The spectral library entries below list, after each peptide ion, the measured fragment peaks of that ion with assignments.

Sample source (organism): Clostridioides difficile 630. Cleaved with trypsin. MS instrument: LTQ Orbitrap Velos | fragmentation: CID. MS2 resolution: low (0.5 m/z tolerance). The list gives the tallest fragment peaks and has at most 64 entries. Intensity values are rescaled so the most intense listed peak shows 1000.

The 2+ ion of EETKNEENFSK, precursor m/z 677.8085
[495.28,32] (y4)
[498.42,17]
[540.10,12]
[548.99,146] (y9(2+))
[584.33,11] (b5-H2O)
[604.54,21] (y10-H2O(2+))
[613.46,22] (y10(2+))
[624.41,31] (y5)
[638.16,10]
[642.41,10]
[651.59,21]
[660.35,771]
[669.03,1000] (precursor-H2O(2+))
[669.94,36]
[753.39,27] (y6)
[842.47,10] (b7-H2O)
[860.45,12] (b7)
[867.43,99] (y7)
[868.44,37] (y7 isotope)
[995.56,16]
[1096.63,17]
[1208.61,11]
How sure: very strong